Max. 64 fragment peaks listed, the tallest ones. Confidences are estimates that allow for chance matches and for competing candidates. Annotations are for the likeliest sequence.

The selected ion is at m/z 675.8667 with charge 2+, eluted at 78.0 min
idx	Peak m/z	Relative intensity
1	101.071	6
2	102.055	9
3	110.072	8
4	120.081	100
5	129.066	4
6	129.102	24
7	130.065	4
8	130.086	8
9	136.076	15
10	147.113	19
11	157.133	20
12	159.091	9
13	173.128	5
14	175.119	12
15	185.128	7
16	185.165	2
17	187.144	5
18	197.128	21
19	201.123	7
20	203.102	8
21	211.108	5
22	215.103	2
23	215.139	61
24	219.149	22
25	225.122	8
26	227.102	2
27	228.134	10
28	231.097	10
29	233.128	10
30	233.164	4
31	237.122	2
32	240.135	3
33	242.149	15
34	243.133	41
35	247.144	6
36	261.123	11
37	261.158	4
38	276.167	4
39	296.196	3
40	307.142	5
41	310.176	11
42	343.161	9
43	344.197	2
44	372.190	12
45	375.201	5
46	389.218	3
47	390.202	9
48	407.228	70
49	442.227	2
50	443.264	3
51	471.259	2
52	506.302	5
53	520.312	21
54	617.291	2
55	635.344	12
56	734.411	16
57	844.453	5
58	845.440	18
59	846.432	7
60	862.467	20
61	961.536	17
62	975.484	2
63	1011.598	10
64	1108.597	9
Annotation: 101.071 is imm(Q) | 102.055 is a1 | 120.081 is imm(F) | 129.102 is y1-H2O | 130.086 is y1-NH3 | 136.076 is imm(Y) | 147.113 is y1 | 215.103 is internal-VD | 215.139 is a2 | 219.149 is internal-FV-CO | 225.122 is b2-H2O | 228.134 is internal-VQ | 233.128 is internal-PY-CO | 233.164 is internal-LF-CO | 243.133 is b2 | 247.144 is internal-FV | 261.123 is internal-PY | 261.158 is internal-LF | 310.176 is y2 | 343.161 is internal-QVD | 372.190 is b3-H2O | 375.201 is internal-FVQ | 389.218 is y3-H2O | 390.202 is b3 | 407.228 is y3 | 442.227 is internal-VQVD | 471.259 is b4-H2O | 520.312 is y4 | 635.344 is y5 | 734.411 is y6 | 844.453 is y7-H2O | 845.440 is y7-NH3 | 862.467 is y7 | 961.536 is y8 | 1108.597 is y9
Putative peptide: ELFVQVDLPYK
How sure: 99%
Modified residues: none | Elemental formula: C65H99N13O18 | Matched intensity: 76% | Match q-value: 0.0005 | Source protein: Complement component C3 (DPMN_128616, A0A9D4H4B5) | Position in protein: 821-831 | Taxon: Dreissena polymorpha | Measured neutral mass: 1349.719 Da

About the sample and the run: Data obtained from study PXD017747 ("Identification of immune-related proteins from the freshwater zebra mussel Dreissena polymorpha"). Taxon: Dreissena polymorpha. Proteins were digested with trypsin. The mass spectrometer used for acquisition was Q Exactive HF.